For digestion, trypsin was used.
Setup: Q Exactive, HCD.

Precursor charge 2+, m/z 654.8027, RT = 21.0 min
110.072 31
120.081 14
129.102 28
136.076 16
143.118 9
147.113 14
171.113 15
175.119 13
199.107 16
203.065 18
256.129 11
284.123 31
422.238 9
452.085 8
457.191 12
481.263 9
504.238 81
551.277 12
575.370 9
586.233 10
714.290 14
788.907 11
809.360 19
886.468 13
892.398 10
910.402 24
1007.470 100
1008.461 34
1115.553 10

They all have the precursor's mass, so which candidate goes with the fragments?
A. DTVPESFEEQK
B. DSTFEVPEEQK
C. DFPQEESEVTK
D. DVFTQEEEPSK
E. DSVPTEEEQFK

Answer: E, DSVPTEEEQFK. Match counts for b and y ions: 1 for A, 2 for B, 1 for C, 1 for D and 8 for E.

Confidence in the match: confident
Interpreted peaks: 120.08: imm F, 129.10: y1-H2O, 147.11: y1, 171.11: internal PT-CO, 199.11: internal PT, 203.07: b2, 284.12: b3-H2O, 422.24: y3, 457.19: internal PTEE, 504.24: y8++, 551.28: y4, 586.23: internal PTEEE, 714.29: internal PTEEEQ, 809.36: y6, 892.40: y7-H2O, 910.40: y7, 1007.47: y8